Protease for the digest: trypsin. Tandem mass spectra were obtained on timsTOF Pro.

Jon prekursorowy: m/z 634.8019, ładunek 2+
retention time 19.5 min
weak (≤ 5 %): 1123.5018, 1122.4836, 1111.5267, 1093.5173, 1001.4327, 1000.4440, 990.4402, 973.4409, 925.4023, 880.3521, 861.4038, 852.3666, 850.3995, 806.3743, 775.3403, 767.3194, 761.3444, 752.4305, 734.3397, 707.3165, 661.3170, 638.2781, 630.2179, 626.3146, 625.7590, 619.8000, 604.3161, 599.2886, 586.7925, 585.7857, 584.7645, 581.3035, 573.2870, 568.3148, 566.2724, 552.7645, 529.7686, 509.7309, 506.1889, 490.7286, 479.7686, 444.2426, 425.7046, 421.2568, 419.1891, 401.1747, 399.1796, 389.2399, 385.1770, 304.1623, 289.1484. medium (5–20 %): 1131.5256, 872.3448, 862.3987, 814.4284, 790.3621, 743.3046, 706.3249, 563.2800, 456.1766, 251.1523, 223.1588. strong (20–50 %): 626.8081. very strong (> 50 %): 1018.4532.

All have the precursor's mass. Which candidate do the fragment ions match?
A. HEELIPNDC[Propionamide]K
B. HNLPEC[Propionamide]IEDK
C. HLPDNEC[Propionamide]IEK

C, sequence HLPDNEC[Propionamide]IEK.

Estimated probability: 99%
Explained peaks: 389.2399: y_3, 563.2800: y_4, 806.3743: y_6, 1018.4532: y_8, 509.7309: y_8^2, 1131.5256: y_9, 566.2724: y_9^2, 251.1523: b_2, 706.3249: b_6, 880.3521: b_7, 1122.4836: b_9, 1000.4440: y_8-H2O, 1001.4327: y_8-NH3, 223.1588: a_2, 852.3666: a_7, 456.1766: internal PDNE, 630.2179: internal PDNEC[Propionamide], 743.3046: internal PDNEC[Propionamide]I